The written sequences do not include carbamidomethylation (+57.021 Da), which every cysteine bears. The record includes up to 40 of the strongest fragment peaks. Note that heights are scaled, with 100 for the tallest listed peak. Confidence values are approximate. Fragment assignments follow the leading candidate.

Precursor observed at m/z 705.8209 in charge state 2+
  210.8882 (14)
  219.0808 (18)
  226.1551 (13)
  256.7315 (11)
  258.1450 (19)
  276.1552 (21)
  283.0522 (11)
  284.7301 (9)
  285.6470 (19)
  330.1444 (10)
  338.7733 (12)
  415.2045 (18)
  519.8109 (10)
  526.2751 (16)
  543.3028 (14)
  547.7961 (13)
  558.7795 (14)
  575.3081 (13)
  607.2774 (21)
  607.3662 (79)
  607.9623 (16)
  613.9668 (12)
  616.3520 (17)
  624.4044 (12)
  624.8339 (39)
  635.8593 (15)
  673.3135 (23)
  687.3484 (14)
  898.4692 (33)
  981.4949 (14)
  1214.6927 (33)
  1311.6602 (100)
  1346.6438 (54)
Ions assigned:
276.1552 → y(2)
673.3135 → y(7)
898.4692 → y(9)
219.0808 → b(2)
258.1450 → y(2)-H2O
981.4949 → y(10)-H3PO4
547.7961 → y(11)-H3PO4++
415.2045 → b(4)-H3PO4
Match: AM[Oxidation]LT[Phospho]PKPAGGDEK, very likely, 90%
Modifications: oxidation on M2 and phosphorylation on T4
Mass error: +0.8 ppm
Matched intensity: 21%
Cleavages seen: 4 of 12
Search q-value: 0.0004
Source protein: Proliferation marker protein Ki-67 (MKI67, P46013)
Position in protein: 1173-1185
Measured neutral mass: 1409.627 Da
Residues whose order the peaks leave open: A1-M2, L3-T4, P5-K6, P7-D11, E12-K13

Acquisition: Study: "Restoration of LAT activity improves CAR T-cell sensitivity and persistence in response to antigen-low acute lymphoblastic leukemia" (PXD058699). The analysed material came from Homo sapiens. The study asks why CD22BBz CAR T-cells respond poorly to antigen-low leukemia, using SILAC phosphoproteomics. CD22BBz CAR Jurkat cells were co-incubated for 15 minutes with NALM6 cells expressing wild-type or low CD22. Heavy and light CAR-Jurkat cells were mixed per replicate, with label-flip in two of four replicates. SDS/TCEP lysis, SP3 digestion with Lys-C/trypsin, TiO2 then Fe-NTA phosphopeptide enrichment, high-pH C18 fractionation into 12 concatenated fractions; SILAC (light/medium/heavy) analysed on Q Exactive HF-X. Digestion: trypsin. Note that the instrument was Q Exactive HF-X. Processing: isotope clusters collapsed and converted to charge 1; other peaks left as measured.